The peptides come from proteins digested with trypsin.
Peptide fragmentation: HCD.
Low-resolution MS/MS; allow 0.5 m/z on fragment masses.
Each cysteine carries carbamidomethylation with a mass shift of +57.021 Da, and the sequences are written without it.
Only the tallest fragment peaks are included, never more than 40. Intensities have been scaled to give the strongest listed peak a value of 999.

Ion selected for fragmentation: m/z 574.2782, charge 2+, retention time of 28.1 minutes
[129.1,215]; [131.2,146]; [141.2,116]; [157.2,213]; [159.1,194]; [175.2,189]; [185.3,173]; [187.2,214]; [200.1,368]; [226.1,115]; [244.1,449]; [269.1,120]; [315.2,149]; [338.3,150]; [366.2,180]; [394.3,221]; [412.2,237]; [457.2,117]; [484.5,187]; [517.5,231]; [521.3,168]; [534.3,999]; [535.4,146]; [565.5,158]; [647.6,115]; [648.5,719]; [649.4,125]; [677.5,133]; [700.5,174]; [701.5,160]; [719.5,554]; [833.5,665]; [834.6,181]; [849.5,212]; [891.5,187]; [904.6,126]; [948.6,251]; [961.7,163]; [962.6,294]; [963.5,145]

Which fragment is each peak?
y4	534.3
y5	648.5
y7	833.5
y6	719.5
b3	244.1
b5-NH3	412.2
y4-NH3	517.5
b2	187.2
y1-H2O	157.2
a2	159.1
y1	175.2
y7 iso1	834.6
y9	961.7
precursor-H2O^2+	565.5
y2	338.3
b4	315.2
y4 iso1	535.4
y8	904.6
y5 iso1	649.4
b3-H2O	226.1

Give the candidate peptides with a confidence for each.
ADGANANPVYR
Confidence: high

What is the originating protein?
Copper-binding protein MbnP-like domain-containing protein (DR_A0302, Q9RYL0), residues 268 to 278.